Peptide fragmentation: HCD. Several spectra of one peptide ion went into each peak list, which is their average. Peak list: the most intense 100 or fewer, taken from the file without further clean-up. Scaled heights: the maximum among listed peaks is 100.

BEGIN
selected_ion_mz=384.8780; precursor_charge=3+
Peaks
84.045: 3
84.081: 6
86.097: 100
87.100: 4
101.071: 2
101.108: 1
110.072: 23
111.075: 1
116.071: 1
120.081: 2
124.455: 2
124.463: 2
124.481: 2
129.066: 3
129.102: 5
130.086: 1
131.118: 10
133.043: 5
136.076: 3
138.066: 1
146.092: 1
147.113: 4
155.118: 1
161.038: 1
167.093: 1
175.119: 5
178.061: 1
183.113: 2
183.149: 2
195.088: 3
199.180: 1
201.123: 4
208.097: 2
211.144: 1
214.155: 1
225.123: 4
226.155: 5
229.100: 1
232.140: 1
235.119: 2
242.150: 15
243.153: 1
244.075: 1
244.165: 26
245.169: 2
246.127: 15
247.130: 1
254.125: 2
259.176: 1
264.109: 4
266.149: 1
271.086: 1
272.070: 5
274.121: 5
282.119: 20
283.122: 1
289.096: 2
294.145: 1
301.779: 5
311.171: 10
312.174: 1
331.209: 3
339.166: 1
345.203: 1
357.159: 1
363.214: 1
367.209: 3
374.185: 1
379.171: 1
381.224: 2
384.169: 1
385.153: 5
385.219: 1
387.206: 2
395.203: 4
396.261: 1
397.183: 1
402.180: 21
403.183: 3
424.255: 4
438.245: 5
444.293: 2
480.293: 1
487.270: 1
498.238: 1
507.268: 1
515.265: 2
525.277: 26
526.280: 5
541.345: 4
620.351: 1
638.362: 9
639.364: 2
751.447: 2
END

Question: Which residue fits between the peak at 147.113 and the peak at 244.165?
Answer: They sit 97.052 apart, and that matches proline (P) (residue mass 97.053).

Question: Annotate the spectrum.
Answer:
86.097: Imm-L/I
525.277: y5
244.165: y2
110.072: Imm-H
402.180: b3
282.119: SGH internal
246.127: C(+57.02)L-CO internal
242.150: b2
311.171: y6-NH3^2
638.362: y6
84.081: Imm-K-NH3
133.043: Imm-C(cam)
526.280: y5 M+1
129.102: y1-H2O
226.155: y2-H2O
438.245: y4
274.121: C(+57.02)L internal
395.203: LSGH internal
147.113: y1
264.109: SGH-H2O internal
201.123: LS internal
225.123: b2-NH3
87.100: Imm-L/I M+1
403.183: b3 M+1
84.045: Imm-Q-NH3
195.088: GH internal
183.113: LS-H2O internal
515.265: b4
381.224: y3
639.364: y6 M+1
245.169: y2 M+1
235.119: HP internal
751.447: y7
387.206: C(+57.02)LL internal
101.071: Imm-Q
289.096: QC(+57.02) internal
283.122: SGH internal M+1
130.086: y1-NH3
167.093: GH-CO internal
374.185: a3
620.351: y6-H2O
243.153: b2 M+1
487.270: a4
214.155: a2
247.130: C(+57.02)L-CO internal M+1
498.238: b4-NH3
363.214: y3-H2O
507.268: y5-H2O
111.075: Imm-H M+1
379.171: SGHP internal
101.108: Imm-K

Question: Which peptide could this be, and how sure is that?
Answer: {"LQC(+57.02)LLSGHPK": "99%"}

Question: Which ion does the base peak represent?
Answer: What appears at m/z 86.097 is Imm-L/I, namely the immonium ion of leucine or isoleucine.

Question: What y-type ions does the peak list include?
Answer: y1, y2, y3, y4, y5, y6 and y7.

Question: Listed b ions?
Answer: b2, b3 and b4.

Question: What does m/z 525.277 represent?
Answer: m/z 525.277 is due to y5, that is, the last 5 residues (SGHPK), charge 1+.